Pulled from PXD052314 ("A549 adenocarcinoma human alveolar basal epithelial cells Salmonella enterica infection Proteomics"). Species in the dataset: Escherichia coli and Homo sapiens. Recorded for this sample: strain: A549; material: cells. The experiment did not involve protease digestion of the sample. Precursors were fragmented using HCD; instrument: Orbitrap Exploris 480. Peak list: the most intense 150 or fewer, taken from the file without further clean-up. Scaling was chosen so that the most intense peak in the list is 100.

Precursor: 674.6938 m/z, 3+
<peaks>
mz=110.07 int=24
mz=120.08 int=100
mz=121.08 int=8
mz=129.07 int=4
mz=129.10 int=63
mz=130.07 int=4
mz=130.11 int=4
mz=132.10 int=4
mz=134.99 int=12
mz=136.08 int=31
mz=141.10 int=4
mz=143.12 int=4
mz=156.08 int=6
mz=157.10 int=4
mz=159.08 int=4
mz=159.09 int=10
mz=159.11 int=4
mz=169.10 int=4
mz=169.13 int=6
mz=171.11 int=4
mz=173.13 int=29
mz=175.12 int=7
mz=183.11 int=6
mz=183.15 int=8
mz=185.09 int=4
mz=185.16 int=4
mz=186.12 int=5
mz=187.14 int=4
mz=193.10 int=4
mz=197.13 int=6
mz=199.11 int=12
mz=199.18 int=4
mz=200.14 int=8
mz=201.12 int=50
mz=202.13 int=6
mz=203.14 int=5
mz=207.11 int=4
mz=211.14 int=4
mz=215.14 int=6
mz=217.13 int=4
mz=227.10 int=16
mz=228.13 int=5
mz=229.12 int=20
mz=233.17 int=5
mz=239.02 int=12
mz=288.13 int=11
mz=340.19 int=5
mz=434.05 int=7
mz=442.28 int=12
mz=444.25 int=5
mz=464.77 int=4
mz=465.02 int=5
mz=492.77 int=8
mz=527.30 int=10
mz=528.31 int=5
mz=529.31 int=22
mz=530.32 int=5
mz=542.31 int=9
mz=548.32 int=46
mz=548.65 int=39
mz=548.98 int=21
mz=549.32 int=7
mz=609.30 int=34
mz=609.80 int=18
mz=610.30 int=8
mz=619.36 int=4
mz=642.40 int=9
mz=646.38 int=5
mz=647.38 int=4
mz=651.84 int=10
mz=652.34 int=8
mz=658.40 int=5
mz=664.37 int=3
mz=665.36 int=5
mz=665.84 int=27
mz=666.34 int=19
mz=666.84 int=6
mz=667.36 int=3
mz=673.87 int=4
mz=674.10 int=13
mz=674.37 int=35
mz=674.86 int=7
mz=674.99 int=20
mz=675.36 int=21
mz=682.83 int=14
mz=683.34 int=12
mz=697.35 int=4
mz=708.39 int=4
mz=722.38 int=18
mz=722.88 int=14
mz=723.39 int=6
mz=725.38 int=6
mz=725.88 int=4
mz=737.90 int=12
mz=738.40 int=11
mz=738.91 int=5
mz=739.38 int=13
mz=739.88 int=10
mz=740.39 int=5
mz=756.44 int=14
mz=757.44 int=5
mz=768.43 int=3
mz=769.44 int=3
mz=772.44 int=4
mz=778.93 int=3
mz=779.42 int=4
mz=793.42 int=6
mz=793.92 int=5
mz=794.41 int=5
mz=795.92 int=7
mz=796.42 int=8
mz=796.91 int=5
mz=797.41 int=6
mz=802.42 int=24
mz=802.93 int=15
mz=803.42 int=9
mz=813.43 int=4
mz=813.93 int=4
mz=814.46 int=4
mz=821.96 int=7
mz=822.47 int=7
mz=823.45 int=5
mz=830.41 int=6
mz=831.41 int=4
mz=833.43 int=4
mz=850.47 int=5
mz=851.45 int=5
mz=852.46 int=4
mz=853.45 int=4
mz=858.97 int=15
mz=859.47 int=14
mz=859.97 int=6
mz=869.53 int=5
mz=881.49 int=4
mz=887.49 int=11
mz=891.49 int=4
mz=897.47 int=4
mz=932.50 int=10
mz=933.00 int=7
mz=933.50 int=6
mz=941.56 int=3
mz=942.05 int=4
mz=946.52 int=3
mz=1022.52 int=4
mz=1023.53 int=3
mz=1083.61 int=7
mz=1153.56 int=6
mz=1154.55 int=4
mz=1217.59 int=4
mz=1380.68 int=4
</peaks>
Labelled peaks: 175.12 -> y1+ +R, 442.28 -> y4+ +PIG, 529.31 -> y5+ +S, 642.40 -> y6+ +I, 756.44 -> y7+ +N, 869.53 -> y8+ +L, 664.37 -> y12++, 737.90 -> y13++ +F, 802.42 -> y14++ +E, 858.97 -> y15++ +I, 932.50 -> y16++ +F, 159.08 -> b2+ +GT, 851.45 -> b7+, 1022.52 -> b9+ +NG, 1153.56 -> b10+ +M, 1380.68 -> b12+ +LN, 793.42 -> y14-H2O++, 288.13 -> b3-H2O+, 833.43 -> b7-H2O+, 823.45 -> a7+, 120.08 -> imm. F, 121.08 -> imm. F iso1, 530.32 -> y5+ iso1, 738.40 -> y13++ iso1, 738.91 -> y13++ iso2, 757.44 -> y7+ iso1, 802.93 -> y14++ iso1, 803.42 -> y14++ iso2, 859.47 -> y15++ iso1, 859.97 -> y15++ iso2, 933.00 -> y16++ iso1, 933.50 -> y16++ iso2
Rank 1: GTFIEFRNGMLNISPIGR
Probability correct: 99%
Other possibilities: nothing close
Precursor error: +3.9 ppm; Matched intensity: 25%; From protein: Phosphomannomutase 1 (PMM1, Q92871); Residues: 126-143; Precursor neutral mass: 2021.060 Da; Order taken from the database: G1-T2, N8-G9, P15-G17